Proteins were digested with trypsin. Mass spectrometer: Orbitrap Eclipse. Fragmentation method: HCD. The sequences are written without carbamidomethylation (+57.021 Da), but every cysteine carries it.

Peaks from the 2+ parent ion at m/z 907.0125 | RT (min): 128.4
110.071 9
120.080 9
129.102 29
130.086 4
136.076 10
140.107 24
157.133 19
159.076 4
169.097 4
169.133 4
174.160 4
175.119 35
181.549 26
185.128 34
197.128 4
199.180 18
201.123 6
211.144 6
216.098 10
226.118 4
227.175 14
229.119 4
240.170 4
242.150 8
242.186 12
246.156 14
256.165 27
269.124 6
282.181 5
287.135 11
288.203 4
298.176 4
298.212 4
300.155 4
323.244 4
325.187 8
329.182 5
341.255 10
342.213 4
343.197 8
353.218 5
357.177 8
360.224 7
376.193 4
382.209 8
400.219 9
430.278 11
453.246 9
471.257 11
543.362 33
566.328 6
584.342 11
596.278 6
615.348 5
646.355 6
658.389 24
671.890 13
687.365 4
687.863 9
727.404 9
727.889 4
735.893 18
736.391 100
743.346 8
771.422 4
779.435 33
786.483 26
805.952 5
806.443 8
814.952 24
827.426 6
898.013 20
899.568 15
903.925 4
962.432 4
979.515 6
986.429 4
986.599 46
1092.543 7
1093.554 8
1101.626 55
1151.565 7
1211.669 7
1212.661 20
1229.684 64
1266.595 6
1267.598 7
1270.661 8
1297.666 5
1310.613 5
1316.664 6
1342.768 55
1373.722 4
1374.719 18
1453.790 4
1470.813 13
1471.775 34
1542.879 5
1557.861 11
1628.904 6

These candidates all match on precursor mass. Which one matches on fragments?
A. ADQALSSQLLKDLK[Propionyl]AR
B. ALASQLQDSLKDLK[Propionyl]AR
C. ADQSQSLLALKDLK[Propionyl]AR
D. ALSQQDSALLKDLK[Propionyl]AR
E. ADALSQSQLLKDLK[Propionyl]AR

Answer: B
Ion matches (b and y): 8 for A, 24 for B, 8 for C, 13 for D and 8 for E.

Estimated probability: 90%
What each peak is:
ion	m/z
a2	157.133
int. AS	159.076
y1	175.119
b2	185.128
int. SL	201.123
int. SQ	216.098
int. DL	229.119
int. QL	242.150
int. LK	242.186
y2	246.156
b3	256.165
int. ASQ-H2O	269.124
int. ASQ	287.135
int. LK[Propionyl]	298.212
b4-H2O	325.187
int. SQL	329.182
b4	343.197
int. LQD	357.177
int. LASQ	400.219
y3	430.278
b5-H2O	453.246
b5	471.257
y4	543.362
b6-H2O	566.328
b6	584.342
y10++	615.348
y5	658.389
y11++	671.890
y12-NH3++	727.404
y13++	779.435
y6	786.483
y14-H2O++	805.952
y14-NH3++	806.443
y14++	814.952
b8	827.426
precursor-H2O++	898.013
y7	899.568
y8	986.599
y9	1101.626
y10-H2O	1211.669
y10-NH3	1212.661
y10	1229.684
b12	1270.661
y11	1342.768
y12-NH3	1453.790
y13	1557.861
y14	1628.904